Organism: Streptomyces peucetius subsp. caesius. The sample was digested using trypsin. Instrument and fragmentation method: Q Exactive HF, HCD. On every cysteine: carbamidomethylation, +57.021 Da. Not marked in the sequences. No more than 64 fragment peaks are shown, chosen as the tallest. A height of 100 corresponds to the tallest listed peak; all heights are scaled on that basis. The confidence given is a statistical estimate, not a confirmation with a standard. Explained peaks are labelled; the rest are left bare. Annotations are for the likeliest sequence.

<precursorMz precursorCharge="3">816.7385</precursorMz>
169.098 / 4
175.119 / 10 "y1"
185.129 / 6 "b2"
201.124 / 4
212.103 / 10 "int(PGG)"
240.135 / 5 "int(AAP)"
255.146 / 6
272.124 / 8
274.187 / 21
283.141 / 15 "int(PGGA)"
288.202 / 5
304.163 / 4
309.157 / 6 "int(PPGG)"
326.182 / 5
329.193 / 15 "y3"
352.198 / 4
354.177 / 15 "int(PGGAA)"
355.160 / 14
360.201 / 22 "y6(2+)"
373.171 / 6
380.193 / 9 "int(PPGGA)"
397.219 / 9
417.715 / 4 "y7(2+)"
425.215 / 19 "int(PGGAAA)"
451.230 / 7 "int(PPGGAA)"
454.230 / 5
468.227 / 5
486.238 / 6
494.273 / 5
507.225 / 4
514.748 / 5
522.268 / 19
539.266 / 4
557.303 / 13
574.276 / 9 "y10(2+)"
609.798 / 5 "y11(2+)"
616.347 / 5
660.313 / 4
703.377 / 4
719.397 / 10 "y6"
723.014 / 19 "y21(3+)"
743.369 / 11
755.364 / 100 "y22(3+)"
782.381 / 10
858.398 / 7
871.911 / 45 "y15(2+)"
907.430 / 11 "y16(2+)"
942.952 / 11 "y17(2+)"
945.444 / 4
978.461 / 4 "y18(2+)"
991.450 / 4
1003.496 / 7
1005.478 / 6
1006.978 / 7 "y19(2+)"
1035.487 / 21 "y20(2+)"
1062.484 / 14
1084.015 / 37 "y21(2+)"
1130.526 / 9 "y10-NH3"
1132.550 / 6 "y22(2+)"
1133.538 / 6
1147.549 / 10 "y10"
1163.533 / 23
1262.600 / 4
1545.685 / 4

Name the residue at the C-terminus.
Arginine, R.

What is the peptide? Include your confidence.
IAPPGGAAAPYYTAPSEDFSRPGR - very high, 99%